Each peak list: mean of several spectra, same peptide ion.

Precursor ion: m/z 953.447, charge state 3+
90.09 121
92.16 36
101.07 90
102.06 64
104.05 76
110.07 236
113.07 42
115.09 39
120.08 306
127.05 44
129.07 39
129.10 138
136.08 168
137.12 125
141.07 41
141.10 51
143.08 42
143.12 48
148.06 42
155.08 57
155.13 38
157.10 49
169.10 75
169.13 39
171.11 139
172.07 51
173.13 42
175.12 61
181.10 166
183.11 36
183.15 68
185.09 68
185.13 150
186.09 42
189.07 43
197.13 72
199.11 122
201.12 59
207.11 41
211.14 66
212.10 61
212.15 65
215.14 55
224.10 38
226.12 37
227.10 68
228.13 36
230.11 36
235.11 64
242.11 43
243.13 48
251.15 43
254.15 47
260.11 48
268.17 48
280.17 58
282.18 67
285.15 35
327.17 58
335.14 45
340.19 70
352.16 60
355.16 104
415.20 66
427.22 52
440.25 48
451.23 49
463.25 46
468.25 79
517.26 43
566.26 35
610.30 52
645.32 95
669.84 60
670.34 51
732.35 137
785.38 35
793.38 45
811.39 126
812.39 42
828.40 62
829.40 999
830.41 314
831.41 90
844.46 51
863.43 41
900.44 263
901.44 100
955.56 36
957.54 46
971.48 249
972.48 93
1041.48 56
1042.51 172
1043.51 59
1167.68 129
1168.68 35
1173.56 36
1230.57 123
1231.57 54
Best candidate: GN[Deamidated]PTVEAEVHLEGGFVGMAAAPSGASTGSR[Deamidated]
Certainty: 60%
Identified fragments: b7 at 670.34, b2-H2O at 155.08, a3 at 242.11, M immonium at 104.05, H immonium at 110.07, F immonium at 120.08

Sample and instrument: In terms of species, the sample is from Escherichia coli. Which fragmentation method? HCD. Fragment tolerance: 0.5 m/z.